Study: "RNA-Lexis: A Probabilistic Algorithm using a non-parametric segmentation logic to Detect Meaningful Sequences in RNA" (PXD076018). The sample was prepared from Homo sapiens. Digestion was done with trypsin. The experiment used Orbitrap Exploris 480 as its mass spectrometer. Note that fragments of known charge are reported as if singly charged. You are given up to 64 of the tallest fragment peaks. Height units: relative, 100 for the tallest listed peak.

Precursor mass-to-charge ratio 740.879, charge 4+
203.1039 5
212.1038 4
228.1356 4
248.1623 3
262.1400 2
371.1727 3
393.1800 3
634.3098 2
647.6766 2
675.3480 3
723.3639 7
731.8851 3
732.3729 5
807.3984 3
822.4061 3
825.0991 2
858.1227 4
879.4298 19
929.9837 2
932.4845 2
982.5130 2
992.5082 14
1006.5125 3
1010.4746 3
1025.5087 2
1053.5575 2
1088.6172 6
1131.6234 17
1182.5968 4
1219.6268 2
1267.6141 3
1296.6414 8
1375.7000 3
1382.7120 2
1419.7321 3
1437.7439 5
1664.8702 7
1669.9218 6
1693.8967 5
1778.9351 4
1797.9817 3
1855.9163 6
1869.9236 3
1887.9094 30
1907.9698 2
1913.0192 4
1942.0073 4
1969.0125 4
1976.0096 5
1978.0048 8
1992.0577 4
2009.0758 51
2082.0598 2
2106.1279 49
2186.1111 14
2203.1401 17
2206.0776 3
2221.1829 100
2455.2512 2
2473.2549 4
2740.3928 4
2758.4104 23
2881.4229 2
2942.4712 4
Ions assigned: 203.1039 b2; 262.1400 y2; 371.1727 b3-H2O; 393.1800 y3; 822.4061 y7; 825.0991 y22+++; 858.1227 y23+++; 879.4298 y8; 982.5130 b8; 992.5082 y9; 1025.5087 y19++; 1053.5575 b9; 1182.5968 b10; 1219.6268 y11; 1296.6414 b11; 1375.7000 b12-H2O; 1382.7120 y12; 1664.8702 y15; 1778.9351 y16; 1855.9163 b16; 1907.9698 y17; 1969.0125 b17; 2082.0598 b18; 2455.2512 b22; 2473.2549 y22; 2740.3928 y24-H2O; 2758.4104 y24
Match: TTWVTK(cam)HAAENPGKYNILGTNTIMDK [0.40]; or TTWVTKH(cam)AAENPGKYNILGTNTIMDK [0.30]
Same sequence; the site is what is uncertain.
Observed mass: 2959.487 Da